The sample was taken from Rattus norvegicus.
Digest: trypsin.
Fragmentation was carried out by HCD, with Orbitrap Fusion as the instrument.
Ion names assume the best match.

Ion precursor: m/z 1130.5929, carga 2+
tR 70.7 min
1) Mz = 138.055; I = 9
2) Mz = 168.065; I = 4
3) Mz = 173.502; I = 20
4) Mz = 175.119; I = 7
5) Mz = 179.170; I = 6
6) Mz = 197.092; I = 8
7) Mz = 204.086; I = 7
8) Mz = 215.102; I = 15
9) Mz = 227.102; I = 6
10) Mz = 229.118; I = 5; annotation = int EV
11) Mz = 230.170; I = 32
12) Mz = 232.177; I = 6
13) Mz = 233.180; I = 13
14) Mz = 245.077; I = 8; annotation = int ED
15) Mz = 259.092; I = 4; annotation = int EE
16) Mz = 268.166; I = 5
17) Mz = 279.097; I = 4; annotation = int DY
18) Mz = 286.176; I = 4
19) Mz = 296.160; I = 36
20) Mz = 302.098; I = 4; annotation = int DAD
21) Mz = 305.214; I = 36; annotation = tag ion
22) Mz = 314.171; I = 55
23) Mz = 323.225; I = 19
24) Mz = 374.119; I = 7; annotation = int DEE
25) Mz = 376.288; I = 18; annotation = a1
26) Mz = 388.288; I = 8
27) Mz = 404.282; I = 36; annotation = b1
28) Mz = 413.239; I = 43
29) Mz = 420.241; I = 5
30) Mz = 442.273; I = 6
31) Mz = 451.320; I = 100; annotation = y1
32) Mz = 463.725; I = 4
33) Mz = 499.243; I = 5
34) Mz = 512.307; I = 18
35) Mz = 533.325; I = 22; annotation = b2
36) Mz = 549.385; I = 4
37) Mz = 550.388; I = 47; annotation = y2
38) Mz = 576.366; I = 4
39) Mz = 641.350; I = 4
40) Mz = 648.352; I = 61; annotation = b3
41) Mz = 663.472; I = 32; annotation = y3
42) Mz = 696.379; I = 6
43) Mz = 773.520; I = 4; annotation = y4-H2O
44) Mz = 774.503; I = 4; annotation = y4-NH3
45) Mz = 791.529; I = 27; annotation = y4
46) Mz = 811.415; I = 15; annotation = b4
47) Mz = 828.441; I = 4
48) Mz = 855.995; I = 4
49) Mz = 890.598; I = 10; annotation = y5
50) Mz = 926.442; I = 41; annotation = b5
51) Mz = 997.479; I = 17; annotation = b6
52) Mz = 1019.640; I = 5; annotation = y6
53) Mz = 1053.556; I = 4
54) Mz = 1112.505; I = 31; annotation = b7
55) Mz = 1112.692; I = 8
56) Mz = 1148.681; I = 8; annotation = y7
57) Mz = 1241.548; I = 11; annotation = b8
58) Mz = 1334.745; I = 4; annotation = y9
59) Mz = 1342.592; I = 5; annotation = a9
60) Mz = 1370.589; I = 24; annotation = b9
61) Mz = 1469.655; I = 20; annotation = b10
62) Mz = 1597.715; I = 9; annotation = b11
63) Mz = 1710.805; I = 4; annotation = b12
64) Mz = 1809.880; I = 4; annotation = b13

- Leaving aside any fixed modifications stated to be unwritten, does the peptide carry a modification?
  Yes; a TMTpro tag on the N-terminus and a TMTpro tag on K14.

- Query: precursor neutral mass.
  2259.171 Da = 2 × (m/z − 1.00728).

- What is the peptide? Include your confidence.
  [TMTpro]-VEDYDADEEVQLVK[TMTpro]
Confidence in the match: 99%

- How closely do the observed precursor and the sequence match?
  The calculated m/z is 1130.5957, so the error is -2.4 ppm.